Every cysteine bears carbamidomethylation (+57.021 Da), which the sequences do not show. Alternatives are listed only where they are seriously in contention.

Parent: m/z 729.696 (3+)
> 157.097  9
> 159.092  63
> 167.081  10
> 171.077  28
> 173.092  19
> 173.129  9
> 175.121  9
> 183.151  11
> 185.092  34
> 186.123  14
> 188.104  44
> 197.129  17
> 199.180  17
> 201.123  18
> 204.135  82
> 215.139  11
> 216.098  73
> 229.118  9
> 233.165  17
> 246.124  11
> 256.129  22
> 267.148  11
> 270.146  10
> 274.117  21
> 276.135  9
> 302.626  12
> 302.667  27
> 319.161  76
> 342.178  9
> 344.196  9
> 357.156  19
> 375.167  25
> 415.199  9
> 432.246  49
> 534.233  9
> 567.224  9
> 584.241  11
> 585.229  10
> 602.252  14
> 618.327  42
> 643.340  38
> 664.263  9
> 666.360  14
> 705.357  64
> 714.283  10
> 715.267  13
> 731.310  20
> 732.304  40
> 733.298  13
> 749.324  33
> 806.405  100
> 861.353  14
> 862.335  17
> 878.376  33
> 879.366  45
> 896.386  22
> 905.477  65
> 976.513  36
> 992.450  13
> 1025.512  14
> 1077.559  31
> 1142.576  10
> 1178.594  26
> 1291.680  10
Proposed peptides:
* NTNGSQFFITTAVTSWLDGK, probability 0.99
Formula: C98H147N25O32; Theoretical neutral mass: 2186.0644 Da; Explained intensity: 75%; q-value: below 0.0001; Source protein: Peptidyl-prolyl cis-trans isomerase (EmuJ_000920600, A0A068YAK8); Location: 103-122; Organism: Echinococcus multilocularis
Matched peaks: y2 (204.135), y3 (319.161), y4 (432.246), y5 (618.327), y6 (705.357), y7 (806.405), y8 (905.477), y9 (976.513), y10 (1077.559), y11 (1178.594), y12 (1291.680), b2 (216.098), b6 (602.252), b7 (749.324), b8 (896.386), y2-H2O (186.123), b6-H2O (584.241), b6-NH3 (585.229), b7-H2O (731.310), b7-NH3 (732.304), b8-H2O (878.376), b8-NH3 (879.366), b9-NH3 (992.450), a2 (188.104), internal-TA (173.092), internal-VT-CO (173.129), internal-IT-H2O (197.129), internal-VT (201.123), internal-IT (215.139), internal-LD (229.118), internal-SW-CO (246.124), internal-SW (274.117), internal-QF (276.135), internal-TSW-H2O (357.156), internal-TSW (375.167), internal-WLD (415.199), imm(W) (159.092)

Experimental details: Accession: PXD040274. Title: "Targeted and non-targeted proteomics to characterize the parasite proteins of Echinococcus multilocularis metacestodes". The sample analysed here came from Echinococcus multilocularis. The sample: material: metacestode vesicle tissue; method: nanoLC C18, Q Exactive, data-dependent label-free. Peptides were generated by digestion with trypsin. Peptide fragmentation: HCD.